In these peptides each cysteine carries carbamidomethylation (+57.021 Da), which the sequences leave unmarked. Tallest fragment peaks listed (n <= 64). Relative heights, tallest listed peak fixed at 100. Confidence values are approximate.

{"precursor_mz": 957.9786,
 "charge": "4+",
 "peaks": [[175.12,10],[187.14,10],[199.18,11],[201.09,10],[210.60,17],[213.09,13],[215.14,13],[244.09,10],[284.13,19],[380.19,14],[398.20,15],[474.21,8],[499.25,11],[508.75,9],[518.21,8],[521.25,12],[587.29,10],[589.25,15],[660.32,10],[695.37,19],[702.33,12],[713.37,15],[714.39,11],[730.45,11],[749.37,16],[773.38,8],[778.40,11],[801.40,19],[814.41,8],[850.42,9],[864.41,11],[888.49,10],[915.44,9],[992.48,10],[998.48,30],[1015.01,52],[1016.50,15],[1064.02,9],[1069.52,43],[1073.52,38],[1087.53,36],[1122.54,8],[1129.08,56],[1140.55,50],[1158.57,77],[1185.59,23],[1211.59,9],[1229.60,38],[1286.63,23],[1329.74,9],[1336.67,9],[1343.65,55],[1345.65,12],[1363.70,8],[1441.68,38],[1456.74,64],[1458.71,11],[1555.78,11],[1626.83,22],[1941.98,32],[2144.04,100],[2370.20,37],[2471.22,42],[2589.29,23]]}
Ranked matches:
#1 TGPAATTLSDTAAAETLIDSSEVAVIGFFKDVESDTAK (prob. 0.99)
PTMs: none
Molecular formula: C166H266N40O63
Theoretical neutral mass: 3827.8840 Da
Bonds covered: 23 of 37
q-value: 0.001
Neutral mass: 3827.885 Da
Explained peaks: 187.14 [int(TL-CO)], 201.09 [int(AE)], 215.14 [int(TL)], 380.19 [b5-H2O], 398.20 [b5], 499.25 [b6], 521.25 [y5], 695.37 [b8-H2O], 713.37 [b8], 749.37 [y7], 778.40 [y14^2], 864.41 [y8], 915.44 [b10], 992.48 [y9], 998.48 [b11-H2O], 1015.01 [y19^2], 1016.50 [b11], 1064.02 [y20-NH3^2], 1069.52 [b12-H2O], 1087.53 [b12], 1122.54 [y10-NH3], 1129.08 [y21^2], 1140.55 [b13-H2O], 1158.57 [b13], 1185.59 [y22^2], 1211.59 [b14-H2O], 1229.60 [b14], 1286.63 [y11], 1343.65 [y12], 1441.68 [b16-H2O], 1456.74 [y13], 1555.78 [y14], 1626.83 [y15], 1941.98 [y18], 2144.04 [y20], 2370.20 [y22], 2471.22 [y23]

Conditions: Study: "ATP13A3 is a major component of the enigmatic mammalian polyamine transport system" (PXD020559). The origin of the sample is Cricetulus griseus. Sample conditions: strain: CHO cells; material: cells; extract: membrane fraction. Enzymatic digestion was performed using trypsin. Which instrument? Q Exactive HF. Where isotope peaks gave a fragment's charge, it was converted to its singly charged m/z.